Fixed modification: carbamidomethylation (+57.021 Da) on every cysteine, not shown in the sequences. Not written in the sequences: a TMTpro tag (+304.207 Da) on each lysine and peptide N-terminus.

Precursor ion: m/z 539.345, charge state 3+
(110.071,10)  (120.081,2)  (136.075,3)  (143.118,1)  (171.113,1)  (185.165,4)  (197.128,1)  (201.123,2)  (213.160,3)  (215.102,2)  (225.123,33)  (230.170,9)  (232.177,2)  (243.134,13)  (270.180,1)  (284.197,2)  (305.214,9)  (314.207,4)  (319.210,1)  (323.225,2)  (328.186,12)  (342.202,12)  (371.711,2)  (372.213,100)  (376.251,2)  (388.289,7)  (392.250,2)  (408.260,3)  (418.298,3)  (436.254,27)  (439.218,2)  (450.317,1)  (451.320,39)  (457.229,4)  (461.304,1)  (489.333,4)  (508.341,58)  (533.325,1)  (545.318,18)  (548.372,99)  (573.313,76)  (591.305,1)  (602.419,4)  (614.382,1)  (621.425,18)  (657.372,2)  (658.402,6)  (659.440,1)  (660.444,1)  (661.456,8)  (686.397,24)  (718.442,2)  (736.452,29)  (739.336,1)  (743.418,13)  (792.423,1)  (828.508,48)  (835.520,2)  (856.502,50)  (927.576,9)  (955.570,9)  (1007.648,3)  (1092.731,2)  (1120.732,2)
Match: MHLGLVIPK
Est. probability: 0.99
Mods: only the fixed ones | Molecular formula: C63[13C]14H132N14[15N]4O16S | Monoisotopic mass: 1615.0140 Da | Matched intensity: 69% | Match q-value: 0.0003 | Protein: Aspartyl/asparaginyl beta-hydroxylase (Asph, Q8BSY0)
Peaks accounted for: [(110.07, "immonium H"), (143.12, "int(LG-CO)"), (171.11, "int(LG)"), (185.17, "int(LV-CO)"), (213.16, "int(LV)"), (270.18, "int(GLV)"), (284.20, "int(LGL)"), (305.21, "whole tag"), (372.21, "b4²⁺"), (408.26, "a1"), (436.25, "b1"), (451.32, "y1"), (545.32, "a2"), (548.37, "y2"), (573.31, "b2"), (658.40, "a3"), (661.46, "y3"), (686.40, "b3"), (743.42, "b4"), (828.51, "a5"), (856.50, "b5"), (927.58, "a6"), (955.57, "b6")]

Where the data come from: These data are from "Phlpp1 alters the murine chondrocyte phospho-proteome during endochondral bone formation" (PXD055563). Species sampled: Mus musculus. Sample conditions: material: chondrocytes; extract: total protein (unenriched); fraction: 01. The sample was digested using trypsin. MS instrument: Orbitrap Fusion Lumos.